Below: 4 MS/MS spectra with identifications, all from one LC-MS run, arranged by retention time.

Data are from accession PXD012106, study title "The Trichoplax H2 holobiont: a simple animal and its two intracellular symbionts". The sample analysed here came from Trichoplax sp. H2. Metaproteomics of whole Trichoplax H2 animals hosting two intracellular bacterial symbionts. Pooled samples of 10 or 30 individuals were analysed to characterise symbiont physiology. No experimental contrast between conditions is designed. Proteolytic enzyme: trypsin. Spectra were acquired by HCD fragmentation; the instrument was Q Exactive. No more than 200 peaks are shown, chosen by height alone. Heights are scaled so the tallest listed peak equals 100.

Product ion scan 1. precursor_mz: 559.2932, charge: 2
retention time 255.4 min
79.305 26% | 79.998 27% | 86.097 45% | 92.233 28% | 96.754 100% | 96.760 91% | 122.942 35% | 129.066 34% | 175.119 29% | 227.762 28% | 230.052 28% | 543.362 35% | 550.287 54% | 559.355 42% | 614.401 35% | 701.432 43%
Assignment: QC(cam)QSAGIVVR (prob. 90%)
Precursor error: +0.8 ppm
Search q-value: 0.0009
What each peak is:
ion	m/z
p-H2O²⁺	550.287
imm. L/I	86.097
y_7	701.432
y_5	543.362
y_6	614.401
y_1	175.119

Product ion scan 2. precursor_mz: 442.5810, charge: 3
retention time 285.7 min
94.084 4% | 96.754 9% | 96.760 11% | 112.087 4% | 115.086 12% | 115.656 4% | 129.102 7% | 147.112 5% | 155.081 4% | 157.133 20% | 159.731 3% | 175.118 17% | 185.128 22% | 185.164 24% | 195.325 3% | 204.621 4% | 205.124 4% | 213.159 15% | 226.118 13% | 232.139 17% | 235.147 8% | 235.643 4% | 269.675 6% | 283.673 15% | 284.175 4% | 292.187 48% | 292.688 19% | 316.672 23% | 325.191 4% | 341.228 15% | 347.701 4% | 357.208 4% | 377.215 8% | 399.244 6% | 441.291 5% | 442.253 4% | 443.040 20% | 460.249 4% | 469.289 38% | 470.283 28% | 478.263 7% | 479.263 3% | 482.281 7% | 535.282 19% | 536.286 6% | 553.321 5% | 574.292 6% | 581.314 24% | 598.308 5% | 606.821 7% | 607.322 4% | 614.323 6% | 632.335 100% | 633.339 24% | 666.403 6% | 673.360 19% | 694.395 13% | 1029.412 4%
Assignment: IARQPQPGTTTR (prob. 99%)
Precursor error: +0.0 ppm
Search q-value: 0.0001
What each peak is:
ion	m/z
y_6	632.335
b_4	469.289
y_6 isotope	633.339
y_6²⁺	316.672
b_2	185.128
a_2	157.133
y_5	535.282
y_1	175.118
b_3	341.228
b_5²⁺	283.673
b_6	694.395
internal-QP	226.118
b_4²⁺	235.147
y_3	377.215
y_11²⁺	606.821
y_4	478.263
a_6	666.403
y_5 isotope	536.286
y_6-H2O	614.323
y_11-NH3²⁺	598.308
a_4	441.291
y_4-H2O	460.249
y_11²⁺ isotope	607.322
b_5²⁺ isotope	284.175
internal-PG	155.081
b_6²⁺	347.701
imm. R-NH3	112.087
y_4 isotope	479.263

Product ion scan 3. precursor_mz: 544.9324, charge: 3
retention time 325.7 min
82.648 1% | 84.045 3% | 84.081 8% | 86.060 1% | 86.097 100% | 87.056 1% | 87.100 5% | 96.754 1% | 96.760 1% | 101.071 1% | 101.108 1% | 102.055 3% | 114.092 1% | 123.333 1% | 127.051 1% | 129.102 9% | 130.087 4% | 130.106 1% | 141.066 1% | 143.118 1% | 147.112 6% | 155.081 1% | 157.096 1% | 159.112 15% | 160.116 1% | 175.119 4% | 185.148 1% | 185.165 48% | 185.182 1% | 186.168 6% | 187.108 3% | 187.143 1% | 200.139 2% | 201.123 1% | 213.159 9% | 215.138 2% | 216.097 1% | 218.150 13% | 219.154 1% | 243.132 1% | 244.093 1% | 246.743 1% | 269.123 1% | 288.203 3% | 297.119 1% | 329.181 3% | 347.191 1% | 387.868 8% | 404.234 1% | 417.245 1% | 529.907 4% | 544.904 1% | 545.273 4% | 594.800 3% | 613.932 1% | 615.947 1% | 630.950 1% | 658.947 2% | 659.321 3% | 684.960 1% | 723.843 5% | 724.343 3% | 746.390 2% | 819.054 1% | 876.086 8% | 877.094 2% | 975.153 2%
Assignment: SVEESGENRIDEIR (prob. 90%)
Precursor error: +0.2 ppm
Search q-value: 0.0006
What each peak is:
ion	m/z
imm. L/I	86.097
a_2	159.112
imm. L/I isotope	87.100
y_12²⁺	723.843
y_1	175.119
y_12²⁺ isotope	724.343
b_2	187.108
imm. E-H2O	84.045
y_10²⁺	594.800
y_2	288.203
y_11²⁺	659.321
imm. E	102.055
internal-EI-CO	215.138
imm. N	87.056
internal-EN-CO	216.097
y_3	417.245
internal-EI	243.132
a_2 isotope	160.116
internal-EN	244.093

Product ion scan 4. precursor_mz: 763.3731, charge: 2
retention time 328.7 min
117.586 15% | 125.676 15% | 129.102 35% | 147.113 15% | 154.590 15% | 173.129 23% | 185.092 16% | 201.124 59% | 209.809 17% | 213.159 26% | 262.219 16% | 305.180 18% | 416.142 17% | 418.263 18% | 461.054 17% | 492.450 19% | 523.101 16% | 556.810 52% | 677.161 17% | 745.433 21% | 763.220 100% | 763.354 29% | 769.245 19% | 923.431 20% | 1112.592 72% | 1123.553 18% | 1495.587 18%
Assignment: ISSDSLNDFEISAK (prob. 90%)
Precursor error: +0.6 ppm
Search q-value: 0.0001
What each peak is:
ion	m/z
b_2	201.124
y_1-H2O	129.102
a_2	173.129
y_8	923.431
y_3	305.180
y_4	418.263
y_10	1123.553
y_1	147.113